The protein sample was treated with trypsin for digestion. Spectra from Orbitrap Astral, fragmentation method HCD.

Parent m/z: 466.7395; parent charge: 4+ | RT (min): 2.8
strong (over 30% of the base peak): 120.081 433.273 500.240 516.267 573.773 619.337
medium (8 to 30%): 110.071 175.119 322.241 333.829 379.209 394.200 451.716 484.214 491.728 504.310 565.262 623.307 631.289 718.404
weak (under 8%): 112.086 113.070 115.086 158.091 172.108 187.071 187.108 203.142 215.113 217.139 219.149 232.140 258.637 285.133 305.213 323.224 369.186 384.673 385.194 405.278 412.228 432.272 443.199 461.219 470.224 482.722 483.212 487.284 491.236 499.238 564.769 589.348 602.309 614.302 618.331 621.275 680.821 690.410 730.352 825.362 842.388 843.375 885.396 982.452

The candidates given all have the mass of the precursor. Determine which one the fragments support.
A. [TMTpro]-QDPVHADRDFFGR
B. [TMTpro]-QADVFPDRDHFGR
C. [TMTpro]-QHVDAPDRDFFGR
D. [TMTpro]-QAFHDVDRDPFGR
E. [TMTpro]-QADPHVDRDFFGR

Answer: B, [TMTpro]-QADVFPDRDHFGR.

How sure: very strong, 99%
Peaks accounted for: 500.240 is y8²⁺; 120.081 is imm(F); 619.337 is b3; 433.273 is b1; 573.773 is y9²⁺; 516.267 is y4; 394.200 is y6²⁺; 718.404 is b4; 623.307 is y10²⁺; 491.728 is y8-NH3²⁺; 504.310 is b2; 175.119 is y1; 631.289 is y5; 484.214 is internal PDRD; 451.716 is y7²⁺; 110.071 is imm(H); 333.829 is y8³⁺; 379.209 is y3; 565.262 is y9-NH3²⁺; 602.309 is b3-NH3; 187.071 is internal AD; 305.213 is whole tag; 680.821 is y11²⁺; 491.236 is y8-H2O²⁺; 487.284 is b2-NH3; 982.452 is y8-NH3; 405.278 is a1; 112.086 is imm(R-NH3); 232.140 is y2; 443.199 is y7-NH3²⁺; 885.396 is y7-NH3; 621.275 is internal PDRDH; 385.194 is y6-H2O²⁺; 690.410 is a4; 614.302 is y10-H2O²⁺; 499.238 is y4-NH3; 215.113 is y2-NH3; 285.133 is internal HF; 564.769 is y9-H2O²⁺; 158.091 is y1-NH3; 369.186 is internal PDR; 258.637 is y4²⁺